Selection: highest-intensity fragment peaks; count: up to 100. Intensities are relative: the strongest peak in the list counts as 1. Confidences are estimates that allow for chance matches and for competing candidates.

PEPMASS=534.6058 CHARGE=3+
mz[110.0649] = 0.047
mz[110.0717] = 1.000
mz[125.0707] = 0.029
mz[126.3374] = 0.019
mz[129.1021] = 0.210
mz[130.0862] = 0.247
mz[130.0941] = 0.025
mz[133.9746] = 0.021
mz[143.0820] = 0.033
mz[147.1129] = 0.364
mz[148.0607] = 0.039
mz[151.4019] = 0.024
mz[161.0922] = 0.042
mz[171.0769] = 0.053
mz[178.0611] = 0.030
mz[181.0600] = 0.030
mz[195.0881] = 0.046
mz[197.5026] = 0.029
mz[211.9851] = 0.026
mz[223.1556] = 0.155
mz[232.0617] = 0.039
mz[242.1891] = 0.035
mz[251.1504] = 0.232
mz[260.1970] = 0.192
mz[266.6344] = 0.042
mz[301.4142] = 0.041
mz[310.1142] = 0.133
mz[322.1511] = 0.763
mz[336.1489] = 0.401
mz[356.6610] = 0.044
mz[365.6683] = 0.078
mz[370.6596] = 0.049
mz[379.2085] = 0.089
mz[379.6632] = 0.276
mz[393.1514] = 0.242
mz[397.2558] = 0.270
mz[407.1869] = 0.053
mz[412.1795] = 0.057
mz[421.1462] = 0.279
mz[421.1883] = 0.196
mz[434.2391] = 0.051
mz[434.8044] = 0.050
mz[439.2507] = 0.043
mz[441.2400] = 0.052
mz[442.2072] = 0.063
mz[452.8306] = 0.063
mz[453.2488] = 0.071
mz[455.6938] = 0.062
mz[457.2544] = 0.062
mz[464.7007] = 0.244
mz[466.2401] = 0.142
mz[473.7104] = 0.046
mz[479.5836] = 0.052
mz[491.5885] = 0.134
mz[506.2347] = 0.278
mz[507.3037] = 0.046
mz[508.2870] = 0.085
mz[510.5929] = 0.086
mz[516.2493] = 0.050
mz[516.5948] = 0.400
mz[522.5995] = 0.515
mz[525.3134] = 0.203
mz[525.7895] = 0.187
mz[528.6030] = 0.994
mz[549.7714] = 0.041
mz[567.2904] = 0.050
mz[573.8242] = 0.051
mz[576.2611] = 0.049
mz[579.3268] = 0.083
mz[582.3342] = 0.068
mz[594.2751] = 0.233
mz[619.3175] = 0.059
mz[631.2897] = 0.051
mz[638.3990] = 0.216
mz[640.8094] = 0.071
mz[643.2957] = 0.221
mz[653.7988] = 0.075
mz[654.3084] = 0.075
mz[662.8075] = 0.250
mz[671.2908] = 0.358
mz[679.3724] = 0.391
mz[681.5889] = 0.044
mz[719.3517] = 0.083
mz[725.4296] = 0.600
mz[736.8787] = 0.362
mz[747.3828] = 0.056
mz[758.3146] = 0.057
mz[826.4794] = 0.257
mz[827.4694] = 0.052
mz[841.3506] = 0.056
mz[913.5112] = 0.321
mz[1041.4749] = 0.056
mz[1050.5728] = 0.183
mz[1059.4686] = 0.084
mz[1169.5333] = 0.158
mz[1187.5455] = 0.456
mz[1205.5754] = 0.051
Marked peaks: {"147.11": "y1+", "260.20": "y2+", "397.26": "y3+", "525.31": "y4+", "638.40": "y5+", "725.43": "y6+", "826.48": "y7+", "913.51": "y8+", "457.25": "y8++", "1050.57": "y9+", "525.79": "y9++", "582.33": "y10++", "434.24": "y11+++", "679.37": "y12++", "453.25": "y12+++", "736.88": "y13++", "491.59": "y13+++", "129.10": "y1-H2O+", "130.09": "y1-NH3+", "507.30": "y4-H2O+", "508.29": "y4-NH3+", "573.82": "y10-NH3++", "421.15": "b4-H2O+", "671.29": "b6-H2O+", "336.15": "b6-H2O++", "758.31": "b7-H2O+", "379.66": "b7-H2O++", "473.71": "b9-H2O++", "1187.55": "b11-H2O+", "594.28": "b11-H2O++", "662.81": "b12-H2O++", "719.35": "b13-H2O++", "528.60": "p-H2O+++", "195.09": "GH internal", "223.16": "HI-CO internal", "251.15": "HI internal", "310.11": "N[+0.9840]GH internal", "379.21": "LQH internal", "466.24": "SLQH internal", "110.07": "immonium H"}
Proposed peptide: EN[+0.9840]GHIHSTSLQHIK - 99%
Chemical formula: C68H108N22O23; Monoisotopic mass: 1600.7958 Da; Backbone bonds with an ion: 13 of 13; Protein: Transmembrane protein 236 (TMEM236, Q5W0B7); Protein positions: 160-173; Species: Homo sapiens

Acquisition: The specimen is from Homo sapiens. Precursor fragmentation: HCD.